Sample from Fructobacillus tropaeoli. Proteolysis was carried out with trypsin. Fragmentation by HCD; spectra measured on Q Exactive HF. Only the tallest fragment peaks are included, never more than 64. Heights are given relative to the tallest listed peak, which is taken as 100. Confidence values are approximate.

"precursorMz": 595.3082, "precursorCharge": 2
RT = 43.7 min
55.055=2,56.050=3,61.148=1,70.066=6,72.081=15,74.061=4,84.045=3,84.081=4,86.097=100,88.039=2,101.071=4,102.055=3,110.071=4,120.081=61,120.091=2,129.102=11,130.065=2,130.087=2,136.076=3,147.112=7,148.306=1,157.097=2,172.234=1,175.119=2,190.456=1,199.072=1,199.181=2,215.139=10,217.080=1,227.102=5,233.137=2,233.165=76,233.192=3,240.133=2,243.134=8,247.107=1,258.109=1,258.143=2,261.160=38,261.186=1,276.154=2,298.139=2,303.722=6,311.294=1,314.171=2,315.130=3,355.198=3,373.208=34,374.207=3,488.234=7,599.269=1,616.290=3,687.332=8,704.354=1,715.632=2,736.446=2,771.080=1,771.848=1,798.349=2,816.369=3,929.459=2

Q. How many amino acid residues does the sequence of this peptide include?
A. Its length is 10 residues.

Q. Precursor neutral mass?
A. M = (m/z − 1.00728) × 2 = 1188.602 Da.

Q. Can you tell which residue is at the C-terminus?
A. Residue: lysine (K).

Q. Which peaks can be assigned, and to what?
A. 147.112 = y1, 276.154 = y2, 373.208 = y3, 488.234 = y4, 616.290 = y5, 687.332 = y6, 816.369 = y7, 929.459 = y8, 261.160 = b2, 129.102 = y1-18, 130.087 = y1-17, 258.143 = y2-18, 355.198 = y3-18, 599.269 = y5-17, 798.349 = y7-18, 233.165 = a2, 215.139 = int. LE-28, 227.102 = int. PE, 243.134 = int. LE, 314.171 = int. LEA, 315.130 = int. AQD, 70.066 = imm(P), 84.045 = imm(E-18), 84.081 = imm(K-17), 86.097 = imm(L/I), 88.039 = imm(D), 101.071 = imm(Q), 102.055 = imm(E), 120.081 = imm(F)

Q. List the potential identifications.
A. LFLEAQDPEK [99%]

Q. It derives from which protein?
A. ATP-dependent Clp protease proteolytic subunit (clpP, A0A3F3HBV8), residues 47 to 56.

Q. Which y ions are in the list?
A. y1, y2, y3, y4, y5, y6, y7 and y8.